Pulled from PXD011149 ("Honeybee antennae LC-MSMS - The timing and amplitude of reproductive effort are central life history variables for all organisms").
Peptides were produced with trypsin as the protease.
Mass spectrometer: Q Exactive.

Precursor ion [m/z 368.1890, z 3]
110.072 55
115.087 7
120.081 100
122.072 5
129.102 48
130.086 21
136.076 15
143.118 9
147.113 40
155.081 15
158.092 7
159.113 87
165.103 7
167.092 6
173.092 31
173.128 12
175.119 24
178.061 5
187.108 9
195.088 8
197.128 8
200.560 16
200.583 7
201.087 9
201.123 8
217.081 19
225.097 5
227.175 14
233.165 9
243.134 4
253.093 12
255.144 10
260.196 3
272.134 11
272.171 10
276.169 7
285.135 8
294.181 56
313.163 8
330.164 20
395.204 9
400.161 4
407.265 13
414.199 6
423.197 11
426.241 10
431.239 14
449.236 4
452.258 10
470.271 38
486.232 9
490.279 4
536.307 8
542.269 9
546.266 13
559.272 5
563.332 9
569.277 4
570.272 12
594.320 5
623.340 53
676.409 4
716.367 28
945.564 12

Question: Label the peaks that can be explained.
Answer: 147.113 = y1; 294.181 = y2; 431.239 = y3; 546.266 = y4; 716.367 = y6; 187.108 = b2; 129.102 = y1-H2O; 130.086 = y1-NH3; 276.169 = y2-H2O; 159.113 = a2; 173.092 = int(AE-CO); 201.087 = int(AE); 225.097 = int(DH-CO); 253.093 = int(DH); 285.135 = int(HF); 400.161 = int(DHF); 423.197 = int(GIDH); 110.072 = H immonium; 120.081 = F immonium

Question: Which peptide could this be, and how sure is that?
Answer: SVAEGIDHFK, 99%

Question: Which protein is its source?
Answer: Tetratricopeptide repeat protein 14 homolog isoform X1 (LOC726093, A0A7M7IQK5), residues 305 to 314.

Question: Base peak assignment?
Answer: Peak at m/z 120.081, assigned F immonium: the immonium ion of phenylalanine.

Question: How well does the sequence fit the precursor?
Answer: Since the calculated m/z is 368.1891, the error works out to -0.3 ppm.